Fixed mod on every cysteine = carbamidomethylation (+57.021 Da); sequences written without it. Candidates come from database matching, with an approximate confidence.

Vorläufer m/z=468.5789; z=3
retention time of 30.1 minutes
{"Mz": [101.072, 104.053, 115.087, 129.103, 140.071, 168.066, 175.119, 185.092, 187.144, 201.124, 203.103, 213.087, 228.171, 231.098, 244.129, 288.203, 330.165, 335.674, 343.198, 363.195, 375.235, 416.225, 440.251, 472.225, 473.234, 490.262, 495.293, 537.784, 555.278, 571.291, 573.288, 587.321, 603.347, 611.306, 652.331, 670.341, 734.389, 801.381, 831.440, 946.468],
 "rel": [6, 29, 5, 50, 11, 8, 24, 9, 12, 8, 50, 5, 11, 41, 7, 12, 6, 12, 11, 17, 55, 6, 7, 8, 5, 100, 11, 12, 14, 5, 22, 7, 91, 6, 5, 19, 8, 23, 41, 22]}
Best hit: TEVKDPMLDSIR, confident, 99%
Mods: none
Share of listed intensity explained: 82%
Organism: Photorhabdus laumondii
Measured neutral mass: 1402.715 Da
Peak assignments: 175.119 (y1); 288.203 (y2); 375.235 (y3); 490.262 (y4); 603.347 (y5); 734.389 (y6); 831.440 (y7); 416.225 (y7(2+)); 946.468 (y8); 537.784 (y9(2+)); 587.321 (y10(2+)); 231.098 (b2); 330.165 (b3); 573.288 (b5); 670.341 (b6); 335.674 (b6(2+)); 801.381 (b7); 473.234 (y4-17); 213.087 (b2-18); 440.251 (b4-18); 555.278 (b5-18); 652.331 (b6-18); 203.103 (a2); 201.124 (int. SI); 228.171 (int. VK); 244.129 (int. KD); 343.198 (int. VKD); 472.225 (int. KDPM); 104.053 (Imm-M)

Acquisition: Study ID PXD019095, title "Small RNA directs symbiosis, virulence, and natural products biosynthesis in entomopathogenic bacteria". Source organism: Photorhabdus laumondii. Digestion of the proteins employed trypsin. MS/MS acquired on Q Exactive.